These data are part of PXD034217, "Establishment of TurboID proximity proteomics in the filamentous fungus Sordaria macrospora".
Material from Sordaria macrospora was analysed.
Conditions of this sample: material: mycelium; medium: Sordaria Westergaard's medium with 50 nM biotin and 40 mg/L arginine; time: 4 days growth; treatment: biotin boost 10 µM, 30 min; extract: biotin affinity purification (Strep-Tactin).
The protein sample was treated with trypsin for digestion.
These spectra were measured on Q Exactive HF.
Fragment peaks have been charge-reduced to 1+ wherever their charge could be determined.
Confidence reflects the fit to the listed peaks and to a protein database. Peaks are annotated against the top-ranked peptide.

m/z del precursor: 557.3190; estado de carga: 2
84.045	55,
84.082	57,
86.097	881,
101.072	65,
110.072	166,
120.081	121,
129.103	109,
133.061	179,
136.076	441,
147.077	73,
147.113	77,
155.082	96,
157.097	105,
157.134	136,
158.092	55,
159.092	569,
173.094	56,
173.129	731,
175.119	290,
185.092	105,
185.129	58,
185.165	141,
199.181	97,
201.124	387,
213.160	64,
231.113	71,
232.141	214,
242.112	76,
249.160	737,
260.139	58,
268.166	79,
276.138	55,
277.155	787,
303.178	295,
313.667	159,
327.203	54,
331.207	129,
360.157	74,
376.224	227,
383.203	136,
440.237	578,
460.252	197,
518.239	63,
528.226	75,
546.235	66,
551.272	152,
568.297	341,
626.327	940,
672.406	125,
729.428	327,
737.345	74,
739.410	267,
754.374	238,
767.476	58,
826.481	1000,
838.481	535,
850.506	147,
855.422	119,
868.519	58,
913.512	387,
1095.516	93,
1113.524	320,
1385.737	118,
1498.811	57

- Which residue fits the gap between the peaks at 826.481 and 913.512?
  Peak-to-peak difference 87.031; matches serine (S), residue mass 87.032.

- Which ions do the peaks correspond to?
  y1 175.119, y2 232.141, y3 331.207, y4 460.252, y6 672.406, y7 729.428, y8 826.481, y9 913.512, b2 201.124, y1-NH3 158.092, a2 173.129, int. SPG 242.112, int. PGL 268.166, immonium E-H2O 84.045, immonium L/I 86.097

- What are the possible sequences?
  SISPGLVEVGR [0.99]

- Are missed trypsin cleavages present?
  Missed sites: 0.